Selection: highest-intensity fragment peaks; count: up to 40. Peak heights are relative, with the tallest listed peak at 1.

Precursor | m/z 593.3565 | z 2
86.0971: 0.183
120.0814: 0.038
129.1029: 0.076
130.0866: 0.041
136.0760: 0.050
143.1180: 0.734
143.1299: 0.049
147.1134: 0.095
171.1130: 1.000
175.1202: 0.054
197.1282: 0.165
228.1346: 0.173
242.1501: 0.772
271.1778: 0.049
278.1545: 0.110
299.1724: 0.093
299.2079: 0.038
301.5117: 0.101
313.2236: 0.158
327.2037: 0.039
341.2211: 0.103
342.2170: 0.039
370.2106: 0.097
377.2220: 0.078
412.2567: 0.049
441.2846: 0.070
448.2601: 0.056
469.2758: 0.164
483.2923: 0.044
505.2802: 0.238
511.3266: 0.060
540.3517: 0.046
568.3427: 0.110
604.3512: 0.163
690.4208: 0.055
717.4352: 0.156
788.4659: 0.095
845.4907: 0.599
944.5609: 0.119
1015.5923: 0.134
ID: VAAVGALVGAVMK - 0.99
Mass error: +2.8 ppm; Explained intensity: 84%; Protein: Aspartyl/glutamyl-tRNA(Asn/Gln) amidotransferase subunit B (gatB, A0ABY6ICH0); Protein positions: 467-479; Neutral mass: 1184.698 Da; Residues whose order the peaks leave open: V1-A2
Fragment matches: 147.1134 (y1), 278.1545 (y2), 377.2220 (y3), 448.2601 (y4), 505.2802 (y5), 604.3512 (y6), 717.4352 (y7), 788.4659 (y8), 845.4907 (y9), 944.5609 (y10), 1015.5923 (y11), 171.1130 (b2), 242.1501 (b3), 341.2211 (b4), 469.2758 (b6), 129.1029 (y1-H2O), 130.0866 (y1-NH3), 143.1180 (a2), 313.2236 (a4), 441.2846 (a6), 228.1346 (int(AVG)), 299.1724 (int(AAVG)), 327.2037 (int(VGAV)), 86.0971 (immonium L/I)

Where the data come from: Species: Streptomyces peucetius subsp. caesius. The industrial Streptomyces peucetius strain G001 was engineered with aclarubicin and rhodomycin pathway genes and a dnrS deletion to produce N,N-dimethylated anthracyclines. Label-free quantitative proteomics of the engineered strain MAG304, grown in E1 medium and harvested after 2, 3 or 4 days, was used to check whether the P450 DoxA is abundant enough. Peptides were generated by digestion with trypsin. Acquisition details: instrument Q Exactive HF, fragmentation HCD.